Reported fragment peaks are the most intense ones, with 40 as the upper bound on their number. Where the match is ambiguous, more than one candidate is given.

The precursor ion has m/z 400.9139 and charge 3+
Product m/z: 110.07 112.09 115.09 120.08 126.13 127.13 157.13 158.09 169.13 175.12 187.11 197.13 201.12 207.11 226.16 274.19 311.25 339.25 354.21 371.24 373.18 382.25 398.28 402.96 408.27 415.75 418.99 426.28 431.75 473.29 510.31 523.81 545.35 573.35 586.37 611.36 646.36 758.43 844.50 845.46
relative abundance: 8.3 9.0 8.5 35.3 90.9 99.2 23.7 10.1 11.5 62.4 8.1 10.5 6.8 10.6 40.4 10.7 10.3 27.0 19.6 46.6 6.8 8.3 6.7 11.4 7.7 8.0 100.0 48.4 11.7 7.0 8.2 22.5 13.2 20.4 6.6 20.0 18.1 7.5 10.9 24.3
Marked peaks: {"175.12": "y1 +R", "274.19": "y2 +V", "371.24": "y3 +P", "431.75": "y7(2+)", "426.28": "b4", "573.35": "b5 +F", "415.75": "b7(2+) +TR", "158.09": "y1-NH3", "354.21": "y3-NH3", "510.31": "y4-NH3", "611.36": "y5-NH3", "758.43": "y6-NH3", "845.46": "y7-NH3", "112.09": "imm(R-NH3)", "120.08": "imm(F)"}
Ranked matches: {"PKLSFTRPVR": 0.99}
Modified residues: none | Elemental formula: C55H93N17O13 | Calculated monoisotopic mass: 1199.7139 Da | Mass error: +5.0 ppm | Bond coverage: 6 of 9 | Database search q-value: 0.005 | Taxon: Actinosynnema pretiosum | Measured neutral mass: 1199.720 Da | Residues the ladder does not order: P1-L3, T6-R7

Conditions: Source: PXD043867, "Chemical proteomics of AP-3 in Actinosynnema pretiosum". Source organism: Actinosynnema pretiosum. The study asks which proteins of the ansamitocin P-3 (AP-3) producer Actinosynnema pretiosum bind its own product. Cell lysates were photo-crosslinked with an AP-3-derived diazirine-alkyne probe (QG-YNE) or a control probe lacking AP-3 (dead-YNE), enriched on streptavidin, and compared by TMT 2-plex in three assays with different UV exposure times. Recorded for this sample: strain: ATCC 31280; material: mycelium cell lysate; genotype: wild type; extract: photoaffinity probe pull-down, streptavidin enrichment; tmt mix: dead-YNE control probe (126) and QG-YNE AP-3 probe (127). Digestion protease: trypsin. Data were collected with HCD fragmentation on Orbitrap Fusion Lumos.